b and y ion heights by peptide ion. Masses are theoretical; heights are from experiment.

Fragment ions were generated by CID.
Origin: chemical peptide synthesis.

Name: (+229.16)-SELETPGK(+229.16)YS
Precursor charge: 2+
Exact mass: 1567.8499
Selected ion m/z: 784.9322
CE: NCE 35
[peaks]
[317.20, 7] <b1>
[441.25, 1] <y6++>
[446.24, 38] <b2>
[505.77, 3] <y7++>
[559.33, 29] <b3>
[626.37, 11] <y3>
[650.88, 91] <b8++>
[683.39, 20] <y4>
[688.37, 97] <b4>
[732.41, 100] <b9++>
[780.45, 17] <y5>
[789.42, 16] <b5>
[881.49, 57] <y6>
[886.47, 1] <b6>
[943.49, 4] <b7>
[1010.54, 28] <y7>
[1123.62, 26] <y8>
[1252.66, 8] <y9>

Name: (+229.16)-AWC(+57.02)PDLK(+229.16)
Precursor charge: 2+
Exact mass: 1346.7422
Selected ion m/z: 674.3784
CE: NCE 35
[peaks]
[301.21, 22] <b1>
[376.28, 13] <y1>
[487.29, 20] <b2>
[489.36, 100] <y2>
[604.39, 4] <y3>
[647.32, 28] <b3>
[701.44, 53] <y4>
[859.40, 88] <b5>
[861.47, 32] <y5>
[972.48, 7] <b6>
[1047.55, 25] <y6>

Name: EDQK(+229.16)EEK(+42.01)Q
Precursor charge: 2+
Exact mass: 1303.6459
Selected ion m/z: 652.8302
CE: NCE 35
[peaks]
[245.08, 3] <b2>
[317.18, 25] <y2>
[365.70, 2] <b4++>
[373.14, 7] <b3>
[430.22, 6] <b5++>
[446.22, 22] <y3>
[466.77, 61] <y5++>
[494.74, 22] <b6++>
[530.80, 44] <y6++>
[575.27, 16] <y4>
[579.80, 100] <b7++>
[588.31, 5] <y7++>
[730.39, 11] <b4>
[859.44, 12] <b5>
[932.53, 6] <y5>
[988.48, 38] <b6>
[1158.58, 21] <b7>

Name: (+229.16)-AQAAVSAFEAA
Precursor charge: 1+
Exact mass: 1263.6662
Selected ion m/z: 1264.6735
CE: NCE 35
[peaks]
[429.27, 39] <b2>
[500.30, 65] <b3>
[571.34, 100] <b4>
[670.41, 98] <b5>
[757.44, 54] <b6>
[828.48, 48] <b7>
[836.41, 1] <y9>
[975.55, 45] <b8>
[1104.59, 47] <b9>
[1175.63, 18] <b10>

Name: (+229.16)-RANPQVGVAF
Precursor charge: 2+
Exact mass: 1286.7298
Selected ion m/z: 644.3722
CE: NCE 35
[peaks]
[237.12, 4] <y2>
[386.27, 3] <b1>
[398.73, 17] <b5++>
[448.27, 14] <b6++>
[457.31, 2] <b2>
[476.78, 61] <b7++>
[492.28, 1] <y5>
[526.31, 96] <b8++>
[561.83, 100] <b9++>
[571.35, 27] <b3>
[668.40, 1] <b4>
[717.39, 6] <y7>
[796.46, 9] <b5>
[831.44, 3] <y8>
[895.53, 10] <b6>
[952.55, 11] <b7>
[1051.62, 8] <b8>
[1122.66, 2] <b9>

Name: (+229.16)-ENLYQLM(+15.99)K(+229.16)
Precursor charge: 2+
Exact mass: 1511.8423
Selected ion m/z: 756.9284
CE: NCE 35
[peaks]
[359.21, 47] <b1>
[376.28, 57] <y1>
[473.26, 55] <b2>
[523.31, 30] <y2>
[586.34, 97] <b3>
[636.40, 37] <y3>
[749.40, 62] <b4>
[764.45, 18] <y4>
[877.46, 100] <b5>
[927.52, 61] <y5>
[990.55, 72] <b6>
[1040.60, 16] <y6>
[1137.58, 30] <b7>
[1154.64, 42] <y7>

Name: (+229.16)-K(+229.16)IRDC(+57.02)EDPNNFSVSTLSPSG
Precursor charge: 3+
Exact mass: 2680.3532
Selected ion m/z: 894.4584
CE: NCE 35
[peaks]
[260.12, 4] <y3>
[347.16, 6] <y4>
[460.24, 1] <y5>
[486.32, 5] <b4++>
[561.29, 1] <y6>
[587.43, 1] <b1>
[630.86, 4] <b6++>
[648.32, 4] <y7>
[688.37, 39] <b7++>
[700.51, 2] <b2>
[736.90, 2] <b8++>
[747.39, 2] <y8>
[793.92, 4] <b9++>
[834.42, 4] <y9>
[850.94, 6] <b10++>
[856.61, 5] <b3>
[924.48, 17] <b11++>
[967.99, 9] <b12++>
[971.64, 2] <b4>
[1017.53, 39] <b13++>
[1061.04, 12] <b14++>
[1111.57, 15] <b15++>
[1168.11, 64] <b16++>
[1211.63, 100] <b17++>
[1306.63, 7] <y13>
[1375.74, 8] <b7>

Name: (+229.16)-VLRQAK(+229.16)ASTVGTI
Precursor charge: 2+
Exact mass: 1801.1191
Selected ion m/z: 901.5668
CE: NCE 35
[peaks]
[329.24, 5] <b1>
[442.32, 12] <b2>
[503.31, 1] <y8++>
[538.83, 1] <y9++>
[577.32, 16] <y6>
[598.42, 13] <b3>
[602.86, 2] <y10++>
[613.41, 18] <b7++>
[648.36, 19] <y7>
[656.93, 34] <b8++>
[680.91, 11] <y11++>
[707.45, 81] <b9++>
[726.48, 15] <b4>
[737.45, 12] <y12++>
[756.98, 100] <b10++>
[785.50, 67] <b11++>
[797.52, 11] <b5>
[836.02, 50] <b12++>
[1005.61, 6] <y8>
[1076.65, 2] <y9>
[1154.78, 7] <b6>
[1204.71, 4] <y10>
[1225.81, 5] <b7>
[1312.85, 1] <b8>
[1360.81, 3] <y11>
[1413.89, 2] <b9>
[1473.90, 6] <y12>
[1512.96, 3] <b10>
[1569.98, 1] <b11>

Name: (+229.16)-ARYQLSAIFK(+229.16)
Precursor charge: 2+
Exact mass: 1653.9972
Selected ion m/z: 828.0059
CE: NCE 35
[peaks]
[301.21, 7] <b1>
[376.28, 100] <y1>
[457.31, 31] <b2>
[510.30, 17] <b7++>
[523.34, 90] <y2>
[566.84, 17] <b8++>
[620.37, 10] <b3>
[636.43, 31] <y3>
[640.37, 21] <b9++>
[677.91, 14] <y9++>
[707.47, 24] <y4>
[748.43, 45] <b4>
[794.50, 45] <y5>
[861.51, 14] <b5>
[907.58, 31] <y6>
[948.55, 21] <b6>
[1019.58, 24] <b7>
[1035.64, 17] <y7>
[1132.67, 72] <b8>
[1198.70, 52] <y8>
[1279.74, 69] <b9>

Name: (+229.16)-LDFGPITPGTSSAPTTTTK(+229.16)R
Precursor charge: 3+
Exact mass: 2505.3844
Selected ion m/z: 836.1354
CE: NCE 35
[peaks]
[317.22, 1] <y3++>
[343.25, 12] <b1>
[367.74, 2] <y4++>
[418.26, 2] <y5++>
[458.28, 70] <b2>
[517.31, 37] <y7++>
[532.38, 2] <y2>
[552.83, 9] <y8++>
[596.35, 9] <y9++>
[605.35, 23] <b3>
[633.42, 5] <y3>
[639.86, 6] <y10++>
[662.37, 59] <b4>
[690.39, 9] <y11++>
[718.90, 7] <y12++>
[734.47, 7] <y4>
[759.42, 11] <b5>
[767.43, 90] <y13++>
[817.95, 36] <y14++>
[872.51, 43] <b6>
[874.49, 4] <y15++>
[923.02, 35] <y16++>
[936.57, 6] <y6>
[951.53, 38] <y17++>
[973.56, 93] <b7>
[1025.06, 97] <y18++>
[1033.62, 100] <y7>
[1070.61, 2] <b8>
[1082.58, 31] <y19++>
[1104.66, 15] <y8>
[1127.63, 5] <b9>
[1166.64, 25] <b19++>
[1191.69, 13] <y9>
[1228.68, 3] <b10>
[1278.72, 13] <y10>
[1315.71, 2] <b11>
[1379.77, 5] <y11>
[1402.74, 3] <b12>
[1436.79, 4] <y12>
[1473.78, 10] <b13>
[1533.84, 30] <y13>
[1634.89, 5] <y14>

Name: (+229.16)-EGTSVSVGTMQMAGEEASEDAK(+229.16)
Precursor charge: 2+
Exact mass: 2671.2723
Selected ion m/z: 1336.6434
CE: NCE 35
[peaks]
[376.28, 4] <y1>
[416.23, 5] <b2>
[447.31, 86] <y2>
[517.28, 16] <b3>
[562.34, 21] <y3>
[604.31, 36] <b4>
[683.82, 2] <y11++>
[691.38, 13] <y4>
[703.38, 48] <b5>
[747.85, 2] <y12++>
[778.41, 21] <y5>
[790.41, 66] <b6>
[813.37, 2] <y13++>
[849.45, 41] <y6>
[863.89, 3] <y14++>
[889.48, 52] <b7>
[946.50, 28] <b8>
[978.49, 44] <y7>
[985.46, 4] <y17++>
[1034.99, 2] <y18++>
[1047.55, 37] <b9>
[1078.51, 2] <y19++>
[1107.54, 18] <y8>
[1129.03, 3] <y20++>
[1157.54, 9] <y21++>
[1164.56, 86] <y9>
[1178.59, 30] <b10>
[1235.60, 76] <y10>
[1306.65, 52] <b11>
[1366.64, 47] <y11>
[1437.69, 42] <b12>
[1494.69, 24] <y12>
[1508.73, 45] <b13>
[1565.75, 15] <b14>
[1625.73, 26] <y13>
[1694.79, 31] <b15>
[1726.78, 22] <y14>
[1783.80, 100] <y15>
[1823.84, 26] <b16>
[1882.87, 24] <y16>
[1894.87, 18] <b17>
[1969.90, 48] <y17>
[1981.90, 5] <b18>

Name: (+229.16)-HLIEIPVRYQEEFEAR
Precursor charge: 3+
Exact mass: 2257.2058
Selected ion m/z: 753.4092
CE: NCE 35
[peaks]
[246.16, 17] <y2>
[361.72, 3] <b4++>
[367.23, 12] <b1>
[466.79, 1] <b6++>
[480.31, 13] <b2>
[516.33, 2] <b7++>
[522.27, 9] <y4>
[536.24, 4] <y8++>
[593.40, 11] <b3>
[594.38, 10] <b8++>
[614.29, 17] <y9++>
[651.31, 10] <y5>
[663.83, 1] <y10++>
[675.91, 3] <b9++>
[712.35, 5] <y11++>
[722.44, 63] <b4>
[739.94, 7] <b10++>
[768.89, 54] <y12++>
[780.35, 4] <y6>
[804.46, 18] <b11++>
[833.42, 9] <y13++>
[835.52, 14] <b5>
[868.98, 29] <b12++>
[889.96, 24] <y14++>
[908.41, 4] <y7>
[932.58, 2] <b6>
[942.51, 9] <b13++>
[946.50, 35] <y15++>
[1007.04, 100] <b14++>
[1031.65, 2] <b7>
[1042.55, 15] <b15++>
[1071.47, 7] <y8>
[1350.81, 5] <b9>